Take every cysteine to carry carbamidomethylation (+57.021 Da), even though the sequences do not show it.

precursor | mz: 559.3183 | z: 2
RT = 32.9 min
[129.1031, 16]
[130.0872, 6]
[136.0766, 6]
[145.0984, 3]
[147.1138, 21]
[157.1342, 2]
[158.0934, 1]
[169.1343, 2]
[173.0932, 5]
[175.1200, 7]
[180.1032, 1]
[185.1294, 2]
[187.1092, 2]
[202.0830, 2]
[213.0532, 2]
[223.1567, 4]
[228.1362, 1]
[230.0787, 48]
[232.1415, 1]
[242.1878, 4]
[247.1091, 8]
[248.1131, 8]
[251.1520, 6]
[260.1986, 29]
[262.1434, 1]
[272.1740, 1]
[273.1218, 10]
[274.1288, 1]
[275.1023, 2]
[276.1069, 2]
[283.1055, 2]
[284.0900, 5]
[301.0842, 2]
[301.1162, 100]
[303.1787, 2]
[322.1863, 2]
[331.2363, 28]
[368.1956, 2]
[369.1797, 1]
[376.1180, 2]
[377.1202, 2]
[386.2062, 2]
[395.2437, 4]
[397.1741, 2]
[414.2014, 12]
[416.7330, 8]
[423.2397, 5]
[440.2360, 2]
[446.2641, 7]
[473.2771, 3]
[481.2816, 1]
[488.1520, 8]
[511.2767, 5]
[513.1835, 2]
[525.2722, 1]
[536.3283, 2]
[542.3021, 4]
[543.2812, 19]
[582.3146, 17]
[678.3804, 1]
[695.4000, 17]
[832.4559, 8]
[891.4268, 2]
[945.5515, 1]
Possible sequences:
1) TALHLAAHAGR (0.99)
Calculated monoisotopic mass: 1116.6152 Da
Precursor error: +6.1 ppm
Share of listed intensity explained: 19%
Bonds covered: 9 of 10
Neutral mass: 1116.622 Da
Order not shown by the fragments: T1-A2
Assigned peaks:
145.0984  a2
158.0934  y1-NH3
173.0932  b2
175.1200  y1
232.1415  y2
303.1787  y3
395.2437  a4
416.7330  y8^2
423.2397  b4
440.2360  y4
473.2771  y9^2
511.2767  y5
536.3283  b5
582.3146  y6
678.3804  y7-NH3
695.4000  y7
832.4559  y8
945.5515  y9

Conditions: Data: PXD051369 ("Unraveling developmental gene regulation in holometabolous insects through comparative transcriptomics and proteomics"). Derived from Bombyx mori. The sample: material: whole animal; time: egg, freshly laid (white); stage: egg. The proteins underwent trypsin digestion. Spectra from Orbitrap Exploris 480, fragmentation method HCD.